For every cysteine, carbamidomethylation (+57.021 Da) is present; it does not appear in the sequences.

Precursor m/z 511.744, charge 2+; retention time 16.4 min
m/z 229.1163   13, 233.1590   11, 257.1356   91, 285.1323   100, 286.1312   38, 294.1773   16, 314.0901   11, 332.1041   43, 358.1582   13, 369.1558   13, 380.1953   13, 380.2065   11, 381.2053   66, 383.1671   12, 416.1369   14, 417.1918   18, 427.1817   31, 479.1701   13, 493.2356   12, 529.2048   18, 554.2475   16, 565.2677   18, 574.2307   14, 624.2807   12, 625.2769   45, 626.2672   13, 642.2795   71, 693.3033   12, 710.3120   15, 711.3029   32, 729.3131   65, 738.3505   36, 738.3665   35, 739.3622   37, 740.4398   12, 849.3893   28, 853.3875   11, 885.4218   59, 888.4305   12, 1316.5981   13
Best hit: HFIDESFK
ID confidence: 99%
Share of listed intensity explained: 63% | Bond coverage: 5 of 7 | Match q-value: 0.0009 | Order not fixed by the main ion series: D4-E5, F7-K8
Interpreted peaks: [(229.1163, "internal ID"), (257.1356, "a2+"), (285.1323, "b2+"), (294.1773, "y2+"), (332.1041, "internal DES"), (358.1582, "internal IDE"), (380.2065, "b3-H2O+"), (381.2053, "y3+"), (479.1701, "internal DESF"), (493.2356, "y4-NH3+"), (624.2807, "b5-H2O+"), (625.2769, "y5+"), (642.2795, "b5+"), (711.3029, "b6-H2O+"), (729.3131, "b6+"), (738.3665, "y6+"), (885.4218, "y7+")]

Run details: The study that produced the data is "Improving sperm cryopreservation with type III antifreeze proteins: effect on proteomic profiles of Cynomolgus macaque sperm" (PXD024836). Recorded for this sample: organism: Macaca fascicularis; material: sperm. The protease here was trypsin. The mass spectrometer was timsTOF Pro.